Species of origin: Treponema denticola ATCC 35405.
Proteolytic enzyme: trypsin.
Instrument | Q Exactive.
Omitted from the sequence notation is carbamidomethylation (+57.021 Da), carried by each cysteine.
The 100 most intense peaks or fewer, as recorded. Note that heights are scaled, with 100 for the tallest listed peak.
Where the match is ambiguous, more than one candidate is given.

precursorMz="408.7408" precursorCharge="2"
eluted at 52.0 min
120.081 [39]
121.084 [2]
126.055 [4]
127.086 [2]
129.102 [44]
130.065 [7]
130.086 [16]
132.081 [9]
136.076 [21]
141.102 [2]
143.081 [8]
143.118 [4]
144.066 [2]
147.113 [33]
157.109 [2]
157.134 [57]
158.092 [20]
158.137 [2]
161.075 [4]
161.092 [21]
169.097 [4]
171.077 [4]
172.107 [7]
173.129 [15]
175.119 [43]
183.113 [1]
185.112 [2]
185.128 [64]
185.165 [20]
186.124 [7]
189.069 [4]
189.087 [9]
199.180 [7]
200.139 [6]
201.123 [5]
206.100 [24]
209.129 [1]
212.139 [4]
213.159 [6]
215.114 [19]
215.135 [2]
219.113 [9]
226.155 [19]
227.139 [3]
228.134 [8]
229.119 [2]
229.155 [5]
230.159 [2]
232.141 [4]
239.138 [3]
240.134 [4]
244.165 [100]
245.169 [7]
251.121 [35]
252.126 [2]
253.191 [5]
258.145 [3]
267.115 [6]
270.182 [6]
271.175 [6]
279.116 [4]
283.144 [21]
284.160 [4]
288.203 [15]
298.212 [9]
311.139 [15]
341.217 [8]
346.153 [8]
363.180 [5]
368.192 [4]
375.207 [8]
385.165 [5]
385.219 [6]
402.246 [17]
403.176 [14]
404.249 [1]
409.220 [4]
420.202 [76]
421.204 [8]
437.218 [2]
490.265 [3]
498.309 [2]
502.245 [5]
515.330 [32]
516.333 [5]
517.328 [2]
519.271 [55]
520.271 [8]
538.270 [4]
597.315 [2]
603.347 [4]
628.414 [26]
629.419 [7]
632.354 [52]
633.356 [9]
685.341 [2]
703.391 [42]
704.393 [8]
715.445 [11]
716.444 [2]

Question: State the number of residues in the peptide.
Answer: 8 residues long.

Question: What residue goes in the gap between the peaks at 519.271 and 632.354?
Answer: The difference is 113.083, which corresponds to leucine or isoleucine (L/I), residue mass 113.084.

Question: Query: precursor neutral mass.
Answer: Neutral mass: 815.467 Da; formula: (m/z − 1.00728) × 2.

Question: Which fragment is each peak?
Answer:
- y1-H2O, 157.109
- a2, 157.134
- y1-NH3, 158.092
- a2 13C, 158.137
- y1, 175.119
- b2, 185.128
- y2-NH3, 215.114
- y2, 232.141
- int LVG, 270.182
- b3, 298.212
- int ALVG, 341.217
- y3-NH3, 346.153
- y3, 363.180
- y4-NH3, 403.176
- y4, 420.202
- y4 13C, 421.204
- y5-NH3, 502.245
- y5, 519.271
- y5 13C, 520.271
- y6, 632.354
- y6 13C, 633.356
- y7, 703.391
- y7 13C, 704.393

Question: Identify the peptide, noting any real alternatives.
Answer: IALVGMGR
Confidence: near certain, 99%
Alternatives: none
Another precursor seems to contribute: TSLINLR, charge 2, m/z 408.75; its peaks: b2 189.087, y2 288.203, y3 402.246, y4 515.330, y5 628.414, y6 715.445